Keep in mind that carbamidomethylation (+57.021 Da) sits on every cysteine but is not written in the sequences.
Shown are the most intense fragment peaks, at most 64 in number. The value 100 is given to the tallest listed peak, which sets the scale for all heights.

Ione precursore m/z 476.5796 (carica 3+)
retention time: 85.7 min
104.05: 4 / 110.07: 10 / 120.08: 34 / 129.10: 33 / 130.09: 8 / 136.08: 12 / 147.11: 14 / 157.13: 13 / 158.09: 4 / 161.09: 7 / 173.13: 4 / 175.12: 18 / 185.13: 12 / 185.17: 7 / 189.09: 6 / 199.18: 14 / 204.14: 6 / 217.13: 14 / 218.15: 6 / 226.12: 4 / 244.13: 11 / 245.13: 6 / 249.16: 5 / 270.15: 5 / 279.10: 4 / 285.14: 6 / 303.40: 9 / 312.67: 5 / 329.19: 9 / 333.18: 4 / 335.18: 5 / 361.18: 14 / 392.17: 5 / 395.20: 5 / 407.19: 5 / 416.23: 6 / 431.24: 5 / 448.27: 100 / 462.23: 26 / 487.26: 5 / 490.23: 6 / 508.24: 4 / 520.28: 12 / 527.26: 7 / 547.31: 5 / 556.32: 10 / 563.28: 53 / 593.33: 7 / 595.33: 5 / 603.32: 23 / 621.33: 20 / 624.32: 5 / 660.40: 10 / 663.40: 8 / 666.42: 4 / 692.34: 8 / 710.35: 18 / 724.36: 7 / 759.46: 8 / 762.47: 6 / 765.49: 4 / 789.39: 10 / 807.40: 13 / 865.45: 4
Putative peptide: KDYITPFTTGER [near certain, 99%]
Molecular formula: C64H98N16O21 | Theoretical neutral mass: 1426.7092 Da | Error: +5.4 ppm | Share of listed intensity explained: 45% | Precursor neutral mass: 1426.717 Da | Residues the ladder does not order: K1-D2, G10-E11
Peak identities: 175.12 = y1 +R; 361.18 = y3 +GE; 462.23 = y4 +T; 563.28 = y5 +T; 710.35 = y6 +F; 807.40 = y7 +P; 244.13 = b2 +KD; 407.19 = b3 +Y; 520.28 = b4 +I; 621.33 = b5 +T; 865.45 = b7 +PF; 158.09 = y1-NH3; 692.34 = y6-H2O; 789.39 = y7-H2O; 395.20 = y7-H2O^2; 226.12 = b2-H2O; 603.32 = b5-H2O; 593.33 = a5; 217.13 = int. PF-CO; 245.13 = int. PF; 279.10 = int. DY; 120.08 = F immonium; 136.08 = Y immonium

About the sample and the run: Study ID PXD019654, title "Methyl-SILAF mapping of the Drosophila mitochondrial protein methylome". Source organism: Drosophila melanogaster. Peptides were produced with trypsin as the protease. Fragmentation | HCD.